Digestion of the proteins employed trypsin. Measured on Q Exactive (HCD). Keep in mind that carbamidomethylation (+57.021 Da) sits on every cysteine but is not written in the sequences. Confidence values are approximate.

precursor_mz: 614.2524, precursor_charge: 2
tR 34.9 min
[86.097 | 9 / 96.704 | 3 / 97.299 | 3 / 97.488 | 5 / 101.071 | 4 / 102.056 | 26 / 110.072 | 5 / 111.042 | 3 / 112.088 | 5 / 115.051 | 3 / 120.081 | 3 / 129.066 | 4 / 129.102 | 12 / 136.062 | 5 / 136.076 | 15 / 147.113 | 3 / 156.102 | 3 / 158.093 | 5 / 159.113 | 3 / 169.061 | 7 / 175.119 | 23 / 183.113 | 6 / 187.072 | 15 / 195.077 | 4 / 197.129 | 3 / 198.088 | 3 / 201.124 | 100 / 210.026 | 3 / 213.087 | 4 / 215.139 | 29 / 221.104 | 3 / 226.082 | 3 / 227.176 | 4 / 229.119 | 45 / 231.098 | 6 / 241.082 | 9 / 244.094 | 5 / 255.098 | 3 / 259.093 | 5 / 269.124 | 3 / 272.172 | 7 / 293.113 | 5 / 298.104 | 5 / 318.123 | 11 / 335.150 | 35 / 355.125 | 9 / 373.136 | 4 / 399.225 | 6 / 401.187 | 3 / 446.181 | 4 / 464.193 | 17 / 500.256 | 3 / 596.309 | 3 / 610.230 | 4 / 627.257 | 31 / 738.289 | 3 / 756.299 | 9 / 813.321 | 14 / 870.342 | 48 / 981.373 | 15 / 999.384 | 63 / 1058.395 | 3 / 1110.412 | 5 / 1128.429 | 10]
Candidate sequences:
- VEEGGEYECR | 99%
Molecular formula: C49H74N14O21S | Cleavages seen: 9 of 9 | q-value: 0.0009
Identified fragments:
175.119 → y1
335.150 → y2
464.193 → y3
627.257 → y4
756.299 → y5
813.321 → y6
870.342 → y7
999.384 → y8
1128.429 → y9
229.119 → b2
158.093 → y1-17
318.123 → y2-17
446.181 → y3-18
610.230 → y4-17
738.289 → y5-18
981.373 → y8-18
1110.412 → y9-18
201.124 → a2
115.051 → int GG
169.061 → int EG-18
187.072 → int EG
226.082 → int EGG-18
231.098 → int EE-28
241.082 → int EE-18
244.094 → int EGG
259.093 → int EE
293.113 → int EY
373.136 → int EEGG
102.056 → immonium E
112.088 → immonium R-17
136.076 → immonium Y